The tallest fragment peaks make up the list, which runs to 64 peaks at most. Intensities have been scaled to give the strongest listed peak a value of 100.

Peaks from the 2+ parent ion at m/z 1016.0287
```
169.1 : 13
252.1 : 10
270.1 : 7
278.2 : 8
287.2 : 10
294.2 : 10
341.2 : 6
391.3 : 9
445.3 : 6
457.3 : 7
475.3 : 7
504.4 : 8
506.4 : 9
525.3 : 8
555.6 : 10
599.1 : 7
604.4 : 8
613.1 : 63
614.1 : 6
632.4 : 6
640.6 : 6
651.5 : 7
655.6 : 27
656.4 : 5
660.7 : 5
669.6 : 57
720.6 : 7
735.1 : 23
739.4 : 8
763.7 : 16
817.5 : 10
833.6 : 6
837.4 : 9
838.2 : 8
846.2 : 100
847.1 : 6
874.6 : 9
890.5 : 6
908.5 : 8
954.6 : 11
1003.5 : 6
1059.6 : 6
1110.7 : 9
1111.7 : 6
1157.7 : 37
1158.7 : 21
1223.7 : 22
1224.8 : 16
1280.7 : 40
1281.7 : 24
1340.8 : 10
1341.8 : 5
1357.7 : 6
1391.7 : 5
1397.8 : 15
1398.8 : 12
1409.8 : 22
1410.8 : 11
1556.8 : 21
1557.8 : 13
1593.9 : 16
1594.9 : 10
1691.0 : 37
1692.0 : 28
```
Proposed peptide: ATPAPPVGPALGQHGVNIMGF (tentative)
Observed mass: 2030.043 Da
Matched peaks:
```
169.1 : 13 unassigned
252.1 : 10 b3-H2O
270.1 : 7 b3
278.2 : 8 unassigned
287.2 : 10 unassigned
294.2 : 10 unassigned
341.2 : 6 b4
391.3 : 9 unassigned
445.3 : 6 unassigned
457.3 : 7 unassigned
475.3 : 7 unassigned
504.4 : 8 unassigned
506.4 : 9 unassigned
525.3 : 8 unassigned
555.6 : 10 unassigned
599.1 : 7 unassigned
604.4 : 8 unassigned
613.1 : 63 unassigned
614.1 : 6 unassigned
632.4 : 6 unassigned
640.6 : 6 unassigned
651.5 : 7 unassigned
655.6 : 27 unassigned
656.4 : 5 unassigned
660.7 : 5 unassigned
669.6 : 57 unassigned
720.6 : 7 y7-NH3
735.1 : 23 unassigned
739.4 : 8 unassigned
763.7 : 16 unassigned
817.5 : 10 unassigned
833.6 : 6 unassigned
837.4 : 9 unassigned
838.2 : 8 unassigned
846.2 : 100 y17++
847.1 : 6 unassigned
874.6 : 9 y8
890.5 : 6 unassigned
908.5 : 8 unassigned
954.6 : 11 b11-H2O
1003.5 : 6 unassigned
1059.6 : 6 y10
1110.7 : 9 unassigned
1111.7 : 6 unassigned
1157.7 : 37 b13
1158.7 : 21 b13 M+1
1223.7 : 22 unassigned
1224.8 : 16 unassigned
1280.7 : 40 unassigned
1281.7 : 24 unassigned
1340.8 : 10 y13
1341.8 : 5 y13 M+1
1357.7 : 6 unassigned
1391.7 : 5 unassigned
1397.8 : 15 y14
1398.8 : 12 y14 M+1
1409.8 : 22 unassigned
1410.8 : 11 unassigned
1556.8 : 21 unassigned
1557.8 : 13 unassigned
1593.9 : 16 y16
1594.9 : 10 y16 M+1
1691.0 : 37 y17
1692.0 : 28 y17 M+1
```

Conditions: Recorded for this sample: organism: enrichment culture (Acetobacterium wieringae and Comamonas sp.); material: cells; medium: H2/bicarbonate minimal medium; treatment: no isoprene; time: 10 days. The protein sample was treated with trypsin for digestion. Measured on Orbitrap Fusion Lumos (HCD). Expect fragment mass errors of up to 0.5 m/z.